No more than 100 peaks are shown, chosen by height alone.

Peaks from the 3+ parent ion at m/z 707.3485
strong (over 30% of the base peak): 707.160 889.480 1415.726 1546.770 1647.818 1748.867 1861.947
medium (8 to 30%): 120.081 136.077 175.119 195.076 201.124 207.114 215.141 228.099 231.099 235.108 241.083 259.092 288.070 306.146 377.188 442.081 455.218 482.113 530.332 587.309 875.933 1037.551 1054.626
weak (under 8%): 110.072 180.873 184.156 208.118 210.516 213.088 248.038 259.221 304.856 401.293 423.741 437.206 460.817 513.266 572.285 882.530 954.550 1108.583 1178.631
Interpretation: EELTTMIERGEWDELLR
Probability: 0.99
Competing matches: n/a
Chemical formula: C91H146N24O32S | Calculated mass: 2119.0256 Da | Error: -0.9 ppm | Explained intensity: 50% | Backbone bonds with an ion: 8 of 16 | Species: Bacillus subtilis | Observed mass: 2119.024 Da
Assigned peaks: 175.119 (y1) | 215.141 (internal LT) | 231.099 (a2) | 241.083 (b2-H2O) | 259.092 (b2) | 455.218 (b4-H2O) | 530.332 (y4) | 587.309 (y9 2+) | 1415.726 (y11) | 1546.770 (y12) | 1647.818 (y13) | 1748.867 (y14) | 1861.947 (y15)

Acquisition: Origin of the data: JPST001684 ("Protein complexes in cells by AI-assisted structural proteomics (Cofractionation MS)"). Source organism: Bacillus subtilis subsp. subtilis str. 168. For digestion, trypsin was used. Spectrometer: Q Exactive.